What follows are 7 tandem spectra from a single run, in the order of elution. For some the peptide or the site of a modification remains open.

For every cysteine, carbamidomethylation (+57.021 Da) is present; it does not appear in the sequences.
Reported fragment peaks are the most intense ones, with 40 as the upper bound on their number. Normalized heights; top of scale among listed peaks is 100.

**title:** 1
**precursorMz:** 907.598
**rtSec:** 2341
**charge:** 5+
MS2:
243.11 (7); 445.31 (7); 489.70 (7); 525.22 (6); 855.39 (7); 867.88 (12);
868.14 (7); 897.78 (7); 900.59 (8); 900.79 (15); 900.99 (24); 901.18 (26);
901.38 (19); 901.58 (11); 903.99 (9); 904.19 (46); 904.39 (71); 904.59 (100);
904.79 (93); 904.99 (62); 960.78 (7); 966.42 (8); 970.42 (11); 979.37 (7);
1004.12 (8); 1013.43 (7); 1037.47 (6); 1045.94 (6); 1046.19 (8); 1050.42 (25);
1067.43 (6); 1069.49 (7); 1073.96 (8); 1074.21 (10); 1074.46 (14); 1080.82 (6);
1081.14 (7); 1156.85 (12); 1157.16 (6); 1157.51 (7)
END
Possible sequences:
* QNLEGDHSDAPMETETSFKNENKDNMDKMQVDQEEGHQK | 60%
Ion assignments:
| m/z | ion |
|---|---|
| 855.39 | y7 |
| 970.42 | y8 |
| 1069.49 | y9 |
| 966.42 | y16 2+ |
| 960.78 | y24 3+ |
| 1037.47 | y26 3+ |
| 243.11 | b2 |
| 1067.43 | b10 |
| 979.37 | b9-NH3 |
| 489.70 | b9-H2O 2+ |
| 1050.42 | b10-NH3 |
| 903.99 | precursor-H2O 5+ |
| 904.19 | precursor-NH3 5+ |
| 904.39 | precursor-NH3 5+ isotope |
| 904.59 | precursor-NH3 5+ 2nd isotope |
| 904.79 | precursor-NH3 5+ 3rd isotope |

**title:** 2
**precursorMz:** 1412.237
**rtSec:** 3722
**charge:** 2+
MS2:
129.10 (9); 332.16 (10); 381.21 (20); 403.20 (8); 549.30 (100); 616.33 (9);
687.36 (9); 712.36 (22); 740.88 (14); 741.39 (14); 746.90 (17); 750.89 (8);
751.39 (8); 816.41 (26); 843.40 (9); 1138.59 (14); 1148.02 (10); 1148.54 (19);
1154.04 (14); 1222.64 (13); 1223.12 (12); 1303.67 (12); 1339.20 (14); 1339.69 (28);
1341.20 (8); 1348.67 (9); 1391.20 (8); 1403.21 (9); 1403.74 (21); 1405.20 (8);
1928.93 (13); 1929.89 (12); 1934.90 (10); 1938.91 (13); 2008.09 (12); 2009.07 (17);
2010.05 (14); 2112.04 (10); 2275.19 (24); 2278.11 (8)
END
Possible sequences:
* SGKTELAEPIAIRPTSETVMYPAYAK | 90%
Mods: none
Monoisotopic mass: 2822.4524 Da
Bonds covered: 9 of 25
Protein's organism: Homo sapiens
Residues whose order the peaks leave open: S1-L6, P9-V19, P22-A23
Ion assignments:
| m/z | ion |
|---|---|
| 381.21 | y3 |
| 549.30 | y5 |
| 712.36 | y6 |
| 843.40 | y7 |
| 2008.09 | y18 |
| 616.33 | b6 |
| 687.36 | b7 |
| 816.41 | b8 |
| 2275.19 | b21 |
| 1303.67 | b24 2+ |
| 1339.20 | b25 2+ |
| 129.10 | y1-H2O |
| 1403.21 | precursor-H2O 2+ |
| 1403.74 | precursor-NH3 2+ |
| 332.16 | int(YPA) |
| 403.20 | int(PAYA) |

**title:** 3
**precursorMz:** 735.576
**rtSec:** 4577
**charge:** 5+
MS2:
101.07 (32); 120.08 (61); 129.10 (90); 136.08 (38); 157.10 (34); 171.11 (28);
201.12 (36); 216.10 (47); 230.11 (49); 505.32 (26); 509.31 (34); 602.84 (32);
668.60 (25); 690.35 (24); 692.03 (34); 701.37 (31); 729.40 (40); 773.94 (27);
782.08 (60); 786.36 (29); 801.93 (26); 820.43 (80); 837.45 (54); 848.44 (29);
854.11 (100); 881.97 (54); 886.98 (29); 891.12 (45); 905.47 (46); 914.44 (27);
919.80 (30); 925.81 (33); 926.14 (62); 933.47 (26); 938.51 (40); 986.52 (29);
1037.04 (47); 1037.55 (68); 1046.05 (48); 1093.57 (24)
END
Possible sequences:
* GVTQEVDGLSQTDGTLTYFDKVDKNREELFLR | 90%
Mods: none
Monoisotopic mass: 3672.8271 Da
Bonds covered: 11 of 31
Protein's organism: Homo sapiens
Residues whose order the peaks leave open: G1-V2, T3-G8, S10-Q11, G14-T15, Y18-D20, K21-D23, K24-R32
Ion assignments:
| m/z | ion |
|---|---|
| 602.84 | y9 2+ |
| 773.94 | y12 2+ |
| 986.52 | y15 2+ |
| 1037.04 | y16 2+ |
| 1093.57 | y17 2+ |
| 729.40 | y17 3+ |
| 782.08 | y19 3+ |
| 820.43 | y20 3+ |
| 854.11 | y21 3+ |
| 925.81 | y23 3+ |
| 157.10 | b2 |
| 786.36 | b8 |
| 701.37 | y11-NH3 2+ |
| 129.10 | a2 |
| 171.11 | int(GL) |
| 201.12 | int(VT) |
| 216.10 | int(SQ) |
| 230.11 | int(TQ) |
| 101.07 | immonium Q |
| 120.08 | immonium F |
| 136.08 | immonium Y |
| 926.14 | y23 3+ isotope |
| 1037.55 | y16 2+ isotope |

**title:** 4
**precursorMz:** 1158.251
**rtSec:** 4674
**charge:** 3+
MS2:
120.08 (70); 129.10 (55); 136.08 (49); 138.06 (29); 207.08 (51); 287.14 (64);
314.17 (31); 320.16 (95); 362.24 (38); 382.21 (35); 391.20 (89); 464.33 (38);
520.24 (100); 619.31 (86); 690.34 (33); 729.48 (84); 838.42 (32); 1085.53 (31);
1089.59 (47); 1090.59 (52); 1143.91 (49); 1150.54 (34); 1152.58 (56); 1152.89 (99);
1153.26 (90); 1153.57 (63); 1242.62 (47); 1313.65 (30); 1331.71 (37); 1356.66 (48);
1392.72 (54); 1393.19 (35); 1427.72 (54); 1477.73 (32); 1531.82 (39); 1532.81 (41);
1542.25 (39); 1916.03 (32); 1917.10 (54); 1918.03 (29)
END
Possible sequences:
* [Carbamyl]-YLAEVAAGDDKKGIVDQSQQAYQEAFEISKK | 90%
Mods: carbamylation on the N-terminus
Monoisotopic mass: 3471.7158 Da
Bonds covered: 10 of 30
Protein's organism: Homo sapiens
Residues whose order the peaks leave open: G8-Q20, Y22-I28, S29-K31
Ion assignments:
| m/z | ion |
|---|---|
| 362.24 | y3 |
| 1242.62 | y10 |
| 1313.65 | y11 |
| 1356.66 | y24 2+ |
| 1427.72 | y26 2+ |
| 207.08 | b1 |
| 320.16 | b2 |
| 391.20 | b3 |
| 520.24 | b4 |
| 619.31 | b5 |
| 690.34 | b6 |
| 129.10 | y1-H2O |
| 1152.58 | precursor-NH3 3+ |
| 314.17 | int(LAE) |
| 120.08 | immonium F |
| 136.08 | immonium Y |

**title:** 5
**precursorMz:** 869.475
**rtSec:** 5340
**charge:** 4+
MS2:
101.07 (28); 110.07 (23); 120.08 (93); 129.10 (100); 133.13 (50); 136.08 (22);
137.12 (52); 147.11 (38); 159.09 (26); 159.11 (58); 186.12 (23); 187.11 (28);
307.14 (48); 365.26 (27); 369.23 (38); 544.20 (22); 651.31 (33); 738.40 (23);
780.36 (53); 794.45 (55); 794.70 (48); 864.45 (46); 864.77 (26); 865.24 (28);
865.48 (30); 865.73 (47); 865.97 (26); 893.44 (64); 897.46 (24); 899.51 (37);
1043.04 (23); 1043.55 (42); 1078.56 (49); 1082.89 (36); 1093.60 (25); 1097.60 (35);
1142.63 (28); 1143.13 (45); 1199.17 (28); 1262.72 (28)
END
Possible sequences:
* SVDGPIRLPIVDKYKDMGTVVLGKLESGSICK | 90%
Mods: only the fixed ones
Monoisotopic mass: 3473.8626 Da
Bonds covered: 12 of 31
Protein's organism: Homo sapiens
Residues whose order the peaks leave open: S1-V2, D3-D12, Y14-K15, D16-T19, G23-K24, S27-I30
Ion assignments:
| m/z | ion |
|---|---|
| 147.11 | y1 |
| 307.14 | y2 |
| 651.31 | y6 |
| 780.36 | y7 |
| 893.44 | y8 |
| 1078.56 | y10 |
| 897.46 | y17 2+ |
| 1043.04 | y19 2+ |
| 738.40 | y20 3+ |
| 187.11 | b2 |
| 1262.72 | b12 |
| 1043.55 | b19 2+ |
| 1142.63 | b21 2+ |
| 1199.17 | b22 2+ |
| 129.10 | y1-H2O |
| 159.11 | a2 |
| 136.08 | immonium Y |
| 1143.13 | b21 2+ isotope |

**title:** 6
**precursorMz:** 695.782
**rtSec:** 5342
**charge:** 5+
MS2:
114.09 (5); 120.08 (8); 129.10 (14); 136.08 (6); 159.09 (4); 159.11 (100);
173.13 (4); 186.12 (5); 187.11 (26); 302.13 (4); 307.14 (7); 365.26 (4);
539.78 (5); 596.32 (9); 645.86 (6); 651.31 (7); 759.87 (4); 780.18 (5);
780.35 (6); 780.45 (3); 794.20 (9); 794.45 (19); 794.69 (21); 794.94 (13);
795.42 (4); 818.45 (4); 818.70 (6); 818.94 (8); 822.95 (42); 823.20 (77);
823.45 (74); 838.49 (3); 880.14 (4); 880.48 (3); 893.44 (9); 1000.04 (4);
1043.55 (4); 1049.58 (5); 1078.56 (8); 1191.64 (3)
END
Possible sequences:
* SVDGPIRLPIVDKYKDMGTVVLGKLESGSICK | 90%
Mods: only the fixed ones
Monoisotopic mass: 3473.8626 Da
Bonds covered: 11 of 31
Protein's organism: Homo sapiens
Residues whose order the peaks leave open: S1-V2, G4-L8, P9-T19, G23-K24, S27-I30, C31-K32
Ion assignments:
| m/z | ion |
|---|---|
| 307.14 | y2 |
| 651.31 | y6 |
| 780.35 | y7 |
| 893.44 | y8 |
| 1078.56 | y10 |
| 539.78 | y10 2+ |
| 1191.64 | y11 |
| 596.32 | y11 2+ |
| 645.86 | y12 2+ |
| 187.11 | b2 |
| 302.13 | b3 |
| 838.49 | b8 |
| 1043.55 | b19 2+ |
| 129.10 | y1-H2O |
| 159.11 | a2 |
| 136.08 | immonium Y |

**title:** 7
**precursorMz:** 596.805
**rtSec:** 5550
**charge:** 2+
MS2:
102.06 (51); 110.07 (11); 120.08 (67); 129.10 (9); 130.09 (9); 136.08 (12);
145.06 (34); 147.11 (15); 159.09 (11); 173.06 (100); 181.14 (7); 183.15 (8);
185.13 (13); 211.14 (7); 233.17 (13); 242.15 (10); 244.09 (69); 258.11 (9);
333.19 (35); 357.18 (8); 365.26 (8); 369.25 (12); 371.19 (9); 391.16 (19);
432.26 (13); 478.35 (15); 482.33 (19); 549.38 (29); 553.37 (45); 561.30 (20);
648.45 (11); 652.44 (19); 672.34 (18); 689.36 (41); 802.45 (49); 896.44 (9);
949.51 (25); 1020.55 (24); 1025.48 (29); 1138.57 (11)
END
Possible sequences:
* [Carbamyl]-EAFLQEVWK | 99%
Mods: carbamylation on the N-terminus
Monoisotopic mass: 1191.5924 Da
Bonds covered: 8 of 8
Protein's organism: Homo sapiens
Residues whose order the peaks leave open: none
Ion assignments:
| m/z | ion |
|---|---|
| 147.11 | y1 |
| 333.19 | y2 |
| 432.26 | y3 |
| 561.30 | y4 |
| 689.36 | y5 |
| 802.45 | y6 |
| 949.51 | y7 |
| 1020.55 | y8 |
| 173.06 | b1 |
| 244.09 | b2 |
| 391.16 | b3 |
| 129.10 | y1-H2O |
| 130.09 | y1-NH3 |
| 672.34 | y5-NH3 |
| 145.06 | a1 |
| 242.15 | int(LQ) |
| 258.11 | int(QE) |
| 357.18 | int(QEV) |
| 371.19 | int(LQE) |
| 102.06 | immonium E |
| 120.08 | immonium F |
| 159.09 | immonium W |

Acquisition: The sample analysed here came from Homo sapiens. The sample: extract: whole proteome; method: triplex SILAC (light/medium/heavy), basic reversed-phase fractionation, Q Exactive; silac mix: light DMSO, medium lenalidomide 1 uM, heavy lenalidomide 10 uM; fraction: 08. Cleaved with trypsin. Fragmentation mode: HCD.